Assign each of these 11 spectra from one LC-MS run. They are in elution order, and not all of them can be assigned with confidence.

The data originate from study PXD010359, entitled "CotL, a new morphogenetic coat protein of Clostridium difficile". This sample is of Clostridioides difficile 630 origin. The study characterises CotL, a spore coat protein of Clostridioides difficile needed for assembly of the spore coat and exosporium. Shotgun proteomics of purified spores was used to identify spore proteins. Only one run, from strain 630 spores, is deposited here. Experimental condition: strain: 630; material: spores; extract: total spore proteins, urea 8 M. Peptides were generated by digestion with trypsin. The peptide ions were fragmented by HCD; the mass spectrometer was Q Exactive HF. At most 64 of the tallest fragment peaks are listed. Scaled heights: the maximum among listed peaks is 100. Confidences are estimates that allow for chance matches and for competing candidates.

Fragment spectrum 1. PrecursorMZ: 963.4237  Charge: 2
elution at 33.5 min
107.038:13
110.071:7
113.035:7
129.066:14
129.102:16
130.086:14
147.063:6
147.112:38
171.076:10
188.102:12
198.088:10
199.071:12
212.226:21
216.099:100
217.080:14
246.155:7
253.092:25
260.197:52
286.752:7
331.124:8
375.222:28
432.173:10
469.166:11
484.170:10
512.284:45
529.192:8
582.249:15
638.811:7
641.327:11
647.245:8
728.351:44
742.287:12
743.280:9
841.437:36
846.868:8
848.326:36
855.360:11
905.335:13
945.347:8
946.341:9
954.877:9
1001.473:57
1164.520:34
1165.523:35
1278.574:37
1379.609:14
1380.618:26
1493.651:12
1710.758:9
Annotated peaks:
110.071 imm. H
129.102 y1-H2O
130.086 y1-NH3
147.112 y1
188.102 a2
198.088 b2-H2O
199.071 b2-NH3
216.099 b2
217.080 TD internal
253.092 HD internal
260.197 y2
331.124 NTD internal
375.222 y3
432.173 b4
469.166 SEHD internal
512.284 y4
529.192 b5-NH3
641.327 y5
728.351 y6
841.437 y7
846.868 y14-NH3 2+
855.360 y14 2+
1001.473 y8
1164.520 y9
1165.523 y9 13C
1278.574 y10
1379.609 y11
1380.618 y11 13C
1493.651 y12
Hits:
- TNTDNTNYC(cam)LSEHDIK isolated at M+1 - 99%
Modified residues: carbamidomethylation on C9
Molecular formula: C78H121N23O32S
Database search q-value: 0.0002
Measured neutral mass: 1924.833 Da (M+1 peak)
Stretches of unproven order: T1-N2, T3-D4

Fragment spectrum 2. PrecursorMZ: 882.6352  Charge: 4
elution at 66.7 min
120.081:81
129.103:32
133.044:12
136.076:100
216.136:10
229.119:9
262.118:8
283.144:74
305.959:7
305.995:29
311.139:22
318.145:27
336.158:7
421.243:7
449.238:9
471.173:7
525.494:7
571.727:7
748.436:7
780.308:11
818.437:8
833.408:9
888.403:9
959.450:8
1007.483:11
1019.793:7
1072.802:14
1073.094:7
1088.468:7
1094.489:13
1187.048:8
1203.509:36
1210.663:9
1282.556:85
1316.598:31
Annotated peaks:
120.081 imm. F
133.044 imm. C(cam)
136.076 imm. Y
216.136 SK internal
229.119 DI internal
262.118 NF internal
283.144 a2
311.139 b2
471.173 b3
780.308 y6
1094.489 y18 2+
1282.556 y10
Hits:
- FYC(cam)SGGC(cam)HANAINFNSDISKPYELGC(cam)EMQR isolated at M+2 - 55%
- another sequence or form - 45%
Measured neutral mass: 3526.512 Da (M+2 peak)

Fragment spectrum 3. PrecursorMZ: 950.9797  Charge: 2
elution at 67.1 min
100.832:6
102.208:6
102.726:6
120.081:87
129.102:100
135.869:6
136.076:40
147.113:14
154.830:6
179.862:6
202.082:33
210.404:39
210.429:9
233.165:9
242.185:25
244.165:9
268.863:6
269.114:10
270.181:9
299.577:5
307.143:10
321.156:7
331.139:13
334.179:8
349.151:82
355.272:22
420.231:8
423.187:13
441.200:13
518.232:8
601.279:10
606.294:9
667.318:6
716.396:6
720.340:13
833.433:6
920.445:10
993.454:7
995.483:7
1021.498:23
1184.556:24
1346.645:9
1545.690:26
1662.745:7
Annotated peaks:
129.102 y1-H2O
136.076 imm. Y
147.113 y1
242.185 b2
307.143 y2
355.272 b3
420.231 y3
606.294 y5
716.396 b6
720.340 y6
833.433 y7
920.445 y8
1021.498 y9
1184.556 y10
1545.690 y13
Hits:
- IKITEMYTSINGELC(cam)K isolated at M+1 - 99%
Modified residues: carbamidomethylation on C15
Molecular formula: C82H138N20O27S2
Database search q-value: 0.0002
Measured neutral mass: 1899.945 Da (M+1 peak)
Stretches of unproven order: I1-K2, T4-M6, G12-E13

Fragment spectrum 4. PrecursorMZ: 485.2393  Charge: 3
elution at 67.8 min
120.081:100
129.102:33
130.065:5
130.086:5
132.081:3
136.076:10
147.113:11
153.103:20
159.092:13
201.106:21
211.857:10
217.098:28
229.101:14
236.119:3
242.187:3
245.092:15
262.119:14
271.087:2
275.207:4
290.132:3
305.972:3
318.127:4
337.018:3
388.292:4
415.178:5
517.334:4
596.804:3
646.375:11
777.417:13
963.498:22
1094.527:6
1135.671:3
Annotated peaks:
120.081 imm. F
129.102 y1-H2O
130.086 y1-NH3
147.113 y1
159.092 imm. W
201.106 PM-CO internal
229.101 PM internal
242.187 LK internal
245.092 b2-NH3
262.119 b2
275.207 y2
290.132 MW-CO internal
318.127 MW internal
388.292 y3
415.178 PMW internal
517.334 y4
646.375 y5
777.417 y6
963.498 y7
1094.527 y8
Hits:
- FNPMWMEELKK isolated at M+1 - 99%
Modified residues: none
Molecular formula: C67H101N15O17S2
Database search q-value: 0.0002
Measured neutral mass: 1452.696 Da (M+1 peak)
Stretches of unproven order: F1-N2

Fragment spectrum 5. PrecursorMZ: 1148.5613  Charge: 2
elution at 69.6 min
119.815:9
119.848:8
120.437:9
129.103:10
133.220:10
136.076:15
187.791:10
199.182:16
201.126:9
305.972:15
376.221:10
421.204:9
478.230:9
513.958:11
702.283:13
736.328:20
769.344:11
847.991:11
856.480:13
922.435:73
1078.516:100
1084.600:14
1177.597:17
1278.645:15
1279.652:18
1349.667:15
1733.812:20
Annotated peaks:
129.103 y1-H2O
136.076 imm. Y
199.182 a2
376.221 y3
736.328 y6
922.435 y8
1078.516 y10
1177.597 y11
1278.645 y12
1279.652 y12 13C
1349.667 y13
1733.812 y17
Hits:
- IIN(deam)GYGPTEATVGVSVNDMTQK isolated at M+1 - 90%
Modified residues: deamidation on N3
Molecular formula: C98H159N25O36S
Measured neutral mass: 2295.108 Da (M+1 peak)
Stretches of unproven order: I1-Y5, G6-E9, G13-V14, S15-V16, N17-M19, T20-K22

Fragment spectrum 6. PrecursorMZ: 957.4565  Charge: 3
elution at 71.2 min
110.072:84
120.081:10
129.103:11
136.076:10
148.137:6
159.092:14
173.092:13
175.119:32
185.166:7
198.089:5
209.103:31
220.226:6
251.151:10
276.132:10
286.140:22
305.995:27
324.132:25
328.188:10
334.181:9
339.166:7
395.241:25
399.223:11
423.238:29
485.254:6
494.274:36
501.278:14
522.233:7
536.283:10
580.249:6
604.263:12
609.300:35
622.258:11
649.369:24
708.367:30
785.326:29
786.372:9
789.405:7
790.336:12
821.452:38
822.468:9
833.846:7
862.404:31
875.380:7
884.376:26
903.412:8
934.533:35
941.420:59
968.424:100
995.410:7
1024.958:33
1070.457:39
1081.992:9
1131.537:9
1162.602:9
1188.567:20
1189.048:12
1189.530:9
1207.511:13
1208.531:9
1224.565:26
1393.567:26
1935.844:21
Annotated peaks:
110.072 imm. H
136.076 imm. Y
159.092 imm. W
173.092 b2
175.119 y1
209.103 HA internal
251.151 LH internal
286.140 ADV internal
324.132 HAD internal
328.188 DVI internal
395.241 a4
399.223 ADVI internal
423.238 b4
494.274 b5
604.263 y10 2+
609.300 b6
622.258 y5
708.367 b7
785.326 y6
790.336 y13 2+
821.452 b8
833.846 y14 2+
875.380 y15-H2O 2+
884.376 y7
934.533 b9
941.420 y8
968.424 y17 2+
1024.958 y18 2+
1070.457 y9
1188.567 y21 2+
1207.511 y10
1393.567 y12
1935.844 y17
Hits:
- TALHADVILPATSWGEHEGVYTC(cam)ADR isolated at M+1 - 99%
Modified residues: carbamidomethylation on C23
Molecular formula: C125H189N35O41S
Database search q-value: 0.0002
Measured neutral mass: 2869.348 Da (M+1 peak)
Stretches of unproven order: T1-A2, L3-H4, P10-T12, G15-E16, T22-D25

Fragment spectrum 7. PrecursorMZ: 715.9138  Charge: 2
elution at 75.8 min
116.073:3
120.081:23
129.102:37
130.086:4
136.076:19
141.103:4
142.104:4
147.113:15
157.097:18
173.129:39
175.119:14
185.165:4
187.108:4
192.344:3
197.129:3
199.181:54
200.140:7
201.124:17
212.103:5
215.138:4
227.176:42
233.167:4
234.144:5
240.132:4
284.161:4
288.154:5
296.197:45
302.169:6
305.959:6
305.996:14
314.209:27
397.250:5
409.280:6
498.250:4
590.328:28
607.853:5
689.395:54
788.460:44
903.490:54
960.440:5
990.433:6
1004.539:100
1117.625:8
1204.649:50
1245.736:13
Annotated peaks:
129.102 VG-CO internal
157.097 VG internal
173.129 LS-CO internal
175.119 y1
197.129 IT-H2O internal
199.181 a2
201.124 LS internal
215.138 IT internal
227.176 b2
284.161 SIT-H2O internal
288.154 SSI internal
296.197 b3-H2O
302.169 SIT internal
314.209 b3
409.280 b4-H2O
590.328 y6
689.395 y7
788.460 y8
903.490 y9
1004.539 y10
1117.625 y11
1204.649 y12
Hits:
- ILSITN(deam)VVGSSIAR - 99%
Modified residues: deamidation on N6
Molecular formula: C62H111N17O21
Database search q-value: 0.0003
Measured neutral mass: 1429.813 Da
Stretches of unproven order: G9-A13

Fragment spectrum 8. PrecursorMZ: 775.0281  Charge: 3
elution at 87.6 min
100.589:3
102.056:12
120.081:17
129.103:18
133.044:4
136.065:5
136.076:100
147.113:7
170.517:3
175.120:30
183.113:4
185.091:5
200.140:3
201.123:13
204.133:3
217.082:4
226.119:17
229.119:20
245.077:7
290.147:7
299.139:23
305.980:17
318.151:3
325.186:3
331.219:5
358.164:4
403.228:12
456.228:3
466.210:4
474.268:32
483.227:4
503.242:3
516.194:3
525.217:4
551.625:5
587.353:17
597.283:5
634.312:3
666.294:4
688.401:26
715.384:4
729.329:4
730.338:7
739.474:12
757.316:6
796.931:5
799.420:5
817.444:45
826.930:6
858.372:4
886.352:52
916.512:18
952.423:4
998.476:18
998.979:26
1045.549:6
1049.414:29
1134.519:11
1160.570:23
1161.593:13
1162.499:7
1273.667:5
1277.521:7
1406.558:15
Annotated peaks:
102.056 imm. E
133.044 imm. C(cam)
136.076 imm. Y
175.120 y1
201.123 ID-CO internal
217.082 DE-CO internal
229.119 ID internal
245.077 DE internal
290.147 y2
299.139 b5 2+
358.164 IDE internal
403.228 y3
466.210 b3-NH3
474.268 y4
483.227 b3
525.217 b8 2+
587.353 y5
597.283 b5
688.401 y6
757.316 b6
799.420 y7-H2O
817.444 y7
886.352 b7
916.512 y8
1045.549 y9
1049.414 b8
1160.570 y10
1162.499 b9
1273.667 y11
1277.521 b10
1406.558 b11
Hits:
- RYYGGC(cam)EYIDEVETLAIDR isolated at M+1 - 99%
Modified residues: carbamidomethylation on C6
Molecular formula: C101H152N26O35S
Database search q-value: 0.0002
Measured neutral mass: 2322.062 Da (M+1 peak)
Stretches of unproven order: R1-Y3

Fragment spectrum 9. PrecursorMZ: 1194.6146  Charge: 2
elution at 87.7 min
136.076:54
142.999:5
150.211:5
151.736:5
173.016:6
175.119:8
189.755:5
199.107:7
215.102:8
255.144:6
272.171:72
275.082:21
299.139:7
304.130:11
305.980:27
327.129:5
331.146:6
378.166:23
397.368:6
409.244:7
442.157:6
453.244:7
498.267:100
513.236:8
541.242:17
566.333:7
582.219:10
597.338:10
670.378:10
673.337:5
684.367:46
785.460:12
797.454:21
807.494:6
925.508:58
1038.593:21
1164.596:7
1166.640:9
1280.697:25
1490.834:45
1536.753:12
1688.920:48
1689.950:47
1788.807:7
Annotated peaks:
136.076 imm. Y
175.119 y1
199.107 TP internal
215.102 b2
255.144 y2-NH3
272.171 y2
378.166 b3
409.244 PTPI internal
442.157 DYY internal
453.244 PINQ internal
498.267 y4
566.333 PINQI internal
597.338 y5
684.367 y6
797.454 y7
925.508 y9
1038.593 y10
1166.640 y11
1280.697 y12
1490.834 y14
1688.920 y16
Hits:
- VDYYGTPTPINQIGAISVPEPR isolated at M+1 - 99%
Modified residues: none
Molecular formula: C108H167N27O34
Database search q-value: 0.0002
Measured neutral mass: 2387.215 Da (M+1 peak)
Stretches of unproven order: V1-D2, Y4-T6, P7-T8, P9-I10, G14-A15, P19-E20

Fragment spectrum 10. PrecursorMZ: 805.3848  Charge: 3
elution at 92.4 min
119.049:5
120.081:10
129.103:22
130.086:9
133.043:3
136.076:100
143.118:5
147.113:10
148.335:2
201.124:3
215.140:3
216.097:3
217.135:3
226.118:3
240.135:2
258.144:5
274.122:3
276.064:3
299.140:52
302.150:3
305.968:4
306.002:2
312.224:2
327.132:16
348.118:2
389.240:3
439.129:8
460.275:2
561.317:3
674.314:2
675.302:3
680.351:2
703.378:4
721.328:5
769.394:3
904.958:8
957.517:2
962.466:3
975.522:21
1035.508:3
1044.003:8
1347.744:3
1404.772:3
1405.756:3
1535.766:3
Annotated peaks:
120.081 imm. F
129.103 y1-H2O
130.086 y1-NH3
133.043 imm. C(cam)
136.076 imm. Y
147.113 y1
201.124 VT internal
258.144 y2-H2O
274.122 C(cam)I internal
276.064 DC(cam) internal
299.140 a2
302.150 GPF internal
327.132 b2
389.240 y3
439.129 YDC(cam) internal
460.275 y4
561.317 y5
904.958 y16 2+
957.517 y9-H2O
962.466 y17 2+
975.522 y9
1035.508 y18-NH3 2+
1044.003 y18 2+
1347.744 y12
1404.772 y13
1535.766 y14
Hits:
- YYYDC(cam)IMGPFKPSMVTAIEK isolated at M+1 - 99%
Modified residues: carbamidomethylation on C5
Molecular formula: C111H165N23O31S3
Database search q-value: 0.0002
Measured neutral mass: 2413.133 Da (M+1 peak)
Stretches of unproven order: C5-I6, P9-K11, P12-V15, I18-E19

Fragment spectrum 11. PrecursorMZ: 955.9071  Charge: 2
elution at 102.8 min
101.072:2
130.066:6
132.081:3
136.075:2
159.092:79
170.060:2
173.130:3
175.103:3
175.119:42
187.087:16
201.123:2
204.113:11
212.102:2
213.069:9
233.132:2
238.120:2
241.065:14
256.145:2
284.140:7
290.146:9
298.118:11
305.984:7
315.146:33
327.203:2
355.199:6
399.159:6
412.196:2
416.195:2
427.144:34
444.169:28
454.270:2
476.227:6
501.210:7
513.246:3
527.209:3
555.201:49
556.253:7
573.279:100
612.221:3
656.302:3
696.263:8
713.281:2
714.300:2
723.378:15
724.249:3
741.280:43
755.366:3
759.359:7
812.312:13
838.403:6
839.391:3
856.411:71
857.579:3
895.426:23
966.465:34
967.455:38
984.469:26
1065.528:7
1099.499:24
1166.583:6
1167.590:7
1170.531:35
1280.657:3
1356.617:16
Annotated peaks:
101.072 imm. Q
159.092 imm. W
175.119 y1
213.069 a2
241.065 b2
256.145 PW-CO internal
284.140 PW internal
290.146 y2
315.146 WQ internal
412.196 PWQ internal
427.144 b3
476.227 y3
501.210 QWAD internal
527.209 a4
555.201 b4
556.253 y4-NH3
573.279 y4
724.249 b5-NH3
741.280 b5
759.359 y5
812.312 b6
838.403 y6-H2O
839.391 y6-NH3
856.411 y6
966.465 y7-H2O
967.455 y7-NH3
984.469 y7
1099.499 y8
1170.531 y9
1356.617 y10
Hits:
- C(pyrocam)PWQWADQPWPWDR - 75%
- another sequence or form - 25%
Measured neutral mass: 1909.800 Da